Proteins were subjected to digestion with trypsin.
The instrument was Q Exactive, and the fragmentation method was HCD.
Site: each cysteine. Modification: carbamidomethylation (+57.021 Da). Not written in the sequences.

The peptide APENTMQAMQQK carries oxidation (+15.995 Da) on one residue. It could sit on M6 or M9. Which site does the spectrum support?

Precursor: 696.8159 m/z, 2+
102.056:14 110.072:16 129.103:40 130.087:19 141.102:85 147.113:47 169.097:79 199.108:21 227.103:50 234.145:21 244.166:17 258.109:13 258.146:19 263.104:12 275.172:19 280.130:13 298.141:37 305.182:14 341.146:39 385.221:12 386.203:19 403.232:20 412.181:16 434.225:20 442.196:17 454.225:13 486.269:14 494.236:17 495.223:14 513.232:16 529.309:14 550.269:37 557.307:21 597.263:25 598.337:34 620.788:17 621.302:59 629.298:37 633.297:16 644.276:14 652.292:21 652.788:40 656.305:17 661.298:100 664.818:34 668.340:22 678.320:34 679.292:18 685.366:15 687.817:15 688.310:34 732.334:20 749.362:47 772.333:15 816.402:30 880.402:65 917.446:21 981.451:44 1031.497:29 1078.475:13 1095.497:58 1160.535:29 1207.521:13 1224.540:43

Localized to M9: APENTMQAM[Oxidation]QQK. Localization to M9 is in line with y4 at 550.269, y5 at 621.302 and y6 at 749.362; localization to M6 is not.

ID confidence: very strong
Fragment ions:
147.11	y1
275.17	y2
403.23	y3
550.27	y4
621.30	y5
749.36	y6
880.40	y7
981.45	y8
1095.50	y9
1224.54	y10
661.30	y11++
169.10	b2
298.14	b3
412.18	b4
513.23	b5
644.28	b6
772.33	b7
129.10	y1-H2O
130.09	y1-NH3
258.15	y2-NH3
385.22	y3-H2O
386.20	y3-NH3
486.27	y4-CH4SO
557.31	y5-CH4SO
685.37	y6-CH4SO
732.33	y6-NH3
816.40	y7-CH4SO
917.45	y8-CH4SO
1031.50	y9-CH4SO
1078.48	y9-NH3
1160.54	y10-CH4SO
1207.52	y10-NH3
629.30	y11-CH4SO++
652.29	y11-H2O++
652.79	y11-NH3++
280.13	b3-H2O
495.22	b5-H2O
141.10	a2
664.82	prec-CH4SO++
687.82	prec-H2O++
688.31	prec-NH3++
199.11	int PE-CO
227.10	int PE
341.15	int PEN
442.20	int PENT
102.06	E immonium